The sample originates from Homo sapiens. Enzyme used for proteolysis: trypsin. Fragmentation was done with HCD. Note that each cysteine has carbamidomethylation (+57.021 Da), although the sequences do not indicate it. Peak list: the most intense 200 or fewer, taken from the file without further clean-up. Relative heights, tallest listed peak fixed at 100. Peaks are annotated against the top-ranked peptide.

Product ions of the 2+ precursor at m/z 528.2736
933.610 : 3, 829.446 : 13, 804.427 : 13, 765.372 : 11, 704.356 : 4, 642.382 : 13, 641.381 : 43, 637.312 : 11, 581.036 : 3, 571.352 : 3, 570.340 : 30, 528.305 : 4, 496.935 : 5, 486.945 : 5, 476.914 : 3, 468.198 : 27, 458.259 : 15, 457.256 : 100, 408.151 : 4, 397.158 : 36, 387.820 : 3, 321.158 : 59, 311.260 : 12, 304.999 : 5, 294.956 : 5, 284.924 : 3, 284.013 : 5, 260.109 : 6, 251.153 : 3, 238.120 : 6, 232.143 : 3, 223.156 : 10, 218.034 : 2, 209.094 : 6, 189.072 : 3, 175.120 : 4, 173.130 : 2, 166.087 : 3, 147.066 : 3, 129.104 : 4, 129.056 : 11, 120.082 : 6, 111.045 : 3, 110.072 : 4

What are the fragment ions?
* 175.120 = y1 +R
* 232.143 = y2 +G
* 457.256 = y4 +PQ
* 570.340 = y5 +L
* 641.381 = y6 +A
* 829.446 = y8 +GM
* 209.094 = b2-H2O
* 397.158 = b4-H2O
* 468.198 = b5-H2O
* 189.072 = internal-GM
* 260.109 = internal-GMA
* 458.259 = y4 iso1
* 642.382 = y6 iso1

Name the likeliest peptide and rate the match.
EPGMALPQGR
Reliability: almost certain, 99%